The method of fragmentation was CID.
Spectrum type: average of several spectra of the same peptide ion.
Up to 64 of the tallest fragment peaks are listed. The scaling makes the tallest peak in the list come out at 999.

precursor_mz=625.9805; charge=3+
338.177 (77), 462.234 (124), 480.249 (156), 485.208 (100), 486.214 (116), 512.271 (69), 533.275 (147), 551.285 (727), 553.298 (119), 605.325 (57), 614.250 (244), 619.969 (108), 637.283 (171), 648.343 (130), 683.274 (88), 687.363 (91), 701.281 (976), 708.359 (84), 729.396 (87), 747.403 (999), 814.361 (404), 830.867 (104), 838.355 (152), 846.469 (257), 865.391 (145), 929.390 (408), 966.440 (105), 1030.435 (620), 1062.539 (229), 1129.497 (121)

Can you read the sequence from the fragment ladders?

Precursor (3+) at m/z 625.9805: neutral mass 1874.920 Da.

Here is the y series, read from the C-terminus and starting from water plus a proton (19.018):
y(n) 485.208: +466.190 = a gap, left open
y(n) 614.250: +129.042 = E
y(n) 701.281: +87.031 = S
y(n) 814.361: +113.080 = L/I
y(n) 929.390: +115.029 = D
y(n) 1030.435: +101.045 = T
y(n) 1129.497: +99.062 = V
From the end of the y ladder to the whole peptide (MH+): 746.43 = a gap, left open

b ladder as read from the N-terminus, with a proton (1.007) as the base:
b(n) 338.177: +337.170 = a gap, left open
b(n) 480.249: +142.072 = perhaps A + A
b(n) 551.285: +71.036 = A
b(n) 648.343: +97.058 = P
b(n) 747.403: +99.060 = V
b(n) 846.469: +99.066 = V
b(n) 1062.539: +216.070 = a gap that may be D + T, or E + S (this step gives no order)

Partial sequence: <337.170><142.072>APVVTDLSE<466.190>. Mass does not tell L from I, so L stands for either.

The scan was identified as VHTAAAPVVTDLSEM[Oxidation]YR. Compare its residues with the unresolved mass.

The gap of 337.170 is VHT, calculated 337.175.
The gap of 142.072 is AA, calculated 142.074.
The gap of 466.190 is M[Oxidation]YR, calculated 466.200.
Its calculated mass is 1874.920 Da, and the precursor gives 1874.920.

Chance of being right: 98%
Assigned peaks: 485.208 y3; 614.250 y4; 701.281 y5; 814.361 y6; 929.390 y7; 1030.435 y8; 1129.497 y9; 338.177 b3; 480.249 b5; 551.285 b6; 648.343 b7; 747.403 b8; 846.469 b9; 1062.539 b11; 637.283 y5-CH4SO; 683.274 y5-H2O; 865.391 y7-CH4SO; 966.440 y8-CH4SO; 462.234 b5-H2O; 533.275 b6-H2O; 729.396 b8-H2O; 619.969 precursor-H2O^3; 512.271 int(PVVTD)